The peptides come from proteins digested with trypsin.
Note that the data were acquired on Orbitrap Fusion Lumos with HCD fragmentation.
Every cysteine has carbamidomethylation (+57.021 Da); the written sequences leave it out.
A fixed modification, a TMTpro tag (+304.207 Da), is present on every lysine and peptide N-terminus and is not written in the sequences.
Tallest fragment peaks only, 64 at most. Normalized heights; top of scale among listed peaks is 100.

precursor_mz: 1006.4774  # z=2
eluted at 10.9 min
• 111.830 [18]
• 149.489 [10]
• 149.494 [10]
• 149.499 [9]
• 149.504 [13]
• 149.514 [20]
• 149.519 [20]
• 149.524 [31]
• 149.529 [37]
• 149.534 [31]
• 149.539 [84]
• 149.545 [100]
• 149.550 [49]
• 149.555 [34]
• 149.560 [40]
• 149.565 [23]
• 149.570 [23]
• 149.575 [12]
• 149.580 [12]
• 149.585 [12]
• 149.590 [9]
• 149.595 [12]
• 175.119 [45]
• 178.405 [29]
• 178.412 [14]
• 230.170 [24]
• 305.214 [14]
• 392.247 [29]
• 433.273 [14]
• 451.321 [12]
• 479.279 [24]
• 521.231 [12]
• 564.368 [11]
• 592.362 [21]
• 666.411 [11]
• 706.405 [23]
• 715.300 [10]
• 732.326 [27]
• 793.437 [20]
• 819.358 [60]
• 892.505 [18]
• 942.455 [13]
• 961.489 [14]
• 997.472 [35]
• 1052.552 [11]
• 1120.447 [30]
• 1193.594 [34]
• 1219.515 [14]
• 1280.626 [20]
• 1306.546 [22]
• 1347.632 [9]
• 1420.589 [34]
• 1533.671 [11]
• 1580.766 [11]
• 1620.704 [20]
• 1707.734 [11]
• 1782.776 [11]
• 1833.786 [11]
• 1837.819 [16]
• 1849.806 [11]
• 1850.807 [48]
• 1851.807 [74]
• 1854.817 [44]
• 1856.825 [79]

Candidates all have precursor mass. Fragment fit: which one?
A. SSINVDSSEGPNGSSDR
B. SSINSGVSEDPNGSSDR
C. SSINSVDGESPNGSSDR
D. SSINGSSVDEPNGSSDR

The answer is C.

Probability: 99%
Marked peaks: 175.12 y(1), 521.23 y(5), 732.33 y(7), 819.36 y(8), 1120.45 y(11), 1219.52 y(12), 1306.55 y(13), 1420.59 y(14), 1533.67 y(15), 1620.70 y(16), 392.25 b(1), 479.28 b(2), 592.36 b(3), 706.41 b(4), 793.44 b(5), 892.51 b(6), 1193.59 b(9), 1280.63 b(10), 1837.82 b(16), 715.30 y(7)-NH3, 564.37 a(3), 997.47 parent-H2O++, 305.21 whole tag